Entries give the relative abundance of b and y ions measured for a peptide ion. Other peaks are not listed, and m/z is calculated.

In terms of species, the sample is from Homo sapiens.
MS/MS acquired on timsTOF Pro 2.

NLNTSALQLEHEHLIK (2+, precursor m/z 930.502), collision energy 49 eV
260.197 89 y2
373.281 68 y3
510.340 59 y4
530.257 100 b5
601.294 96 b6
776.441 49 y6
842.437 86 b8
905.484 27 y7
1018.568 45 y8
1146.627 25 y9
1221.622 7 b11

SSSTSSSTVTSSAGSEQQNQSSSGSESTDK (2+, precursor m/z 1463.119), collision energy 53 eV
723.316 95 y7
897.380 68 y9
925.411 18 b10
1012.443 100 b11
1227.534 18 b14
1482.630 10 y14
1611.673 50 y15

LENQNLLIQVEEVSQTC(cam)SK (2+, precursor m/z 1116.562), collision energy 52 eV
394.175 50 y3
485.235 32 b4
495.223 25 y4
599.278 29 b5
623.282 28 y5
710.314 100 y6
712.362 26 b6
809.382 34 y7
825.446 34 b7
938.425 55 y8
938.531 36 b8
1067.467 24 y9
1166.536 22 y10
1294.594 27 y11
1407.678 36 y12
1520.762 20 y13

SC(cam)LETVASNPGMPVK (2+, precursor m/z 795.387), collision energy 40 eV
343.234 46 y3
361.154 42 b3
474.274 37 y4
490.197 56 b4
591.244 41 b5
628.349 49 y6
690.313 52 b6
761.350 34 b7
829.424 36 y8
848.382 45 b8
900.461 100 y9
999.529 28 y10
1059.478 53 b10
1100.577 47 y11
1116.499 28 b11
1229.620 52 y12

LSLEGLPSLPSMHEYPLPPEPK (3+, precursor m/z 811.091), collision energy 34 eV
470.261 19 y4
500.271 30 b5
567.314 68 y5
613.356 44 b6
710.408 24 b7
761.374 46 y13(2+)
777.451 9 y7
909.958 100 y16(2+)
995.011 17 y18(2+)
1059.532 83 y19(2+)
1116.074 49 y20(2+)
1521.741 19 y13

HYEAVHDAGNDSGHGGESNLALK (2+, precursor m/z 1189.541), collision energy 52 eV
430.172 100 b3
501.209 77 b4
558.361 45 y5
600.278 86 b5
645.393 53 y6
852.363 26 b7
888.479 31 y9
1094.465 38 b10
1169.591 39 y12
1284.618 67 y13
1526.719 77 y16

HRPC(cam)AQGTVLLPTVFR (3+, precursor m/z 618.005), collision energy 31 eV
310.182 69 y5(2+)
404.188 62 b7(2+)
421.256 37 y3
454.711 87 b8(2+)
504.246 59 b9(2+)
560.788 52 b10(2+)
617.330 30 b11(2+)
619.356 90 y5
622.288 49 b5
732.440 100 y6
750.346 34 b6
845.524 49 y7
857.975 74 y15(2+)
908.416 28 b8
944.593 17 y8
1007.484 27 b9
1045.641 28 y9
1102.662 22 y10
1120.568 37 b10

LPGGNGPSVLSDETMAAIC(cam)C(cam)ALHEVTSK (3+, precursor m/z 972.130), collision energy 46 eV
335.193 100 y3
439.230 33 b5
563.304 36 y5
659.318 38 y11(2+)
694.837 35 y12(2+)
700.362 20 y6
779.405 15 b9
813.446 54 y7
884.484 35 y8
892.489 49 b10
910.921 33 y16(2+)
979.521 18 b11
1044.514 33 y9
1204.545 17 y10
1317.629 19 y11
1324.638 26 b14
1459.703 22 y13

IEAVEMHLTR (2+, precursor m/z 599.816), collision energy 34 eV
276.167 60 y2
314.171 87 b3
389.251 38 y3
413.239 13 b4
526.310 100 y4
657.350 54 y5
786.393 42 y6
810.381 65 b7
885.461 62 y7
956.498 63 y8
1085.541 40 y9

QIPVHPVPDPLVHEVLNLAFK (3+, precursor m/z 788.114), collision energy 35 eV
339.203 23 b3
478.302 10 y4
535.803 57 y9(2+)
575.330 7 b5
585.338 44 y10(2+)
592.345 38 y5
690.406 100 y12(2+)
705.429 21 y6
771.451 17 b7
796.446 24 y14(2+)
804.498 18 y7
829.457 44 b15(2+)
885.999 21 b16(2+)
894.506 39 y16(2+)
933.540 32 y8
983.531 38 b9
1035.081 20 b19(2+)
1070.599 21 y9
1108.615 25 b20(2+)

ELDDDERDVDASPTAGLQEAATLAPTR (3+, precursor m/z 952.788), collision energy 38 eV
373.219 59 y3
444.257 66 y4
557.341 27 y5
585.828 39 y11(2+)
614.338 37 y12(2+)
658.388 49 y6
729.425 32 y7
748.907 37 y15(2+)
792.423 37 y16(2+)
800.462 100 y8
843.858 60 b16(2+)
929.505 26 y9
964.429 53 b18(2+)
1028.951 51 b19(2+)
1057.564 22 y10
1064.469 39 b20(2+)
1202.481 35 b10
1207.054 43 b23(2+)
1227.669 37 y12
1242.572 46 b24(2+)
1298.706 14 y13
1307.615 37 y25(2+)
1360.550 50 b12
1399.754 35 y14

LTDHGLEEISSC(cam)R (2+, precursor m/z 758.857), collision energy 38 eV
422.182 99 y3
467.225 34 b4
524.246 80 b5
622.298 72 y5
637.330 41 b6
751.340 56 y6
766.373 100 b7
880.383 34 y7
895.416 41 b8
993.467 44 y8
1008.500 55 b9
1050.488 62 y9
1187.547 49 y10